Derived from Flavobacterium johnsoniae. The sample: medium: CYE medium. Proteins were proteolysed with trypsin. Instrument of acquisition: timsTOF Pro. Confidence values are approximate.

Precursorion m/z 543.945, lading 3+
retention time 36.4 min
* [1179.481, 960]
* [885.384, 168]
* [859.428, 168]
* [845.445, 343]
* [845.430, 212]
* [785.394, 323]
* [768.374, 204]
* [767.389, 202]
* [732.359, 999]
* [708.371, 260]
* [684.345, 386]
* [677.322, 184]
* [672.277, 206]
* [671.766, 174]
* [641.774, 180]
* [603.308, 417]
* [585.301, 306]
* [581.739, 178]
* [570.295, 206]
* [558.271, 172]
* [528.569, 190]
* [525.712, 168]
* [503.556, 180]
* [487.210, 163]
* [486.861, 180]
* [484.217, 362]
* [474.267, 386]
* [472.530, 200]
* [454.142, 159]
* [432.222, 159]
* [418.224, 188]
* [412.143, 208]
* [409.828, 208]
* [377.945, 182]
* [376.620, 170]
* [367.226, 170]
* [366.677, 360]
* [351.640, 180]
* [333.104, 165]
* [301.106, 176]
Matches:
1. TNKPWGTIEENGVGK (90%)
Modified residues: none | Monoisotopic mass: 1628.8158 Da | Share of listed intensity explained: 36% | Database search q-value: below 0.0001 | Observed mass: 1628.813 Da
Ion assignments:
- y7, 732.359
- y6, 603.308
- y5, 474.267
- b6, 684.345
- y7++, 366.677
- b7, 785.394
- y6-H2O, 585.301
- y8, 845.430
- b7-NH3, 768.374
- b7-H2O, 767.389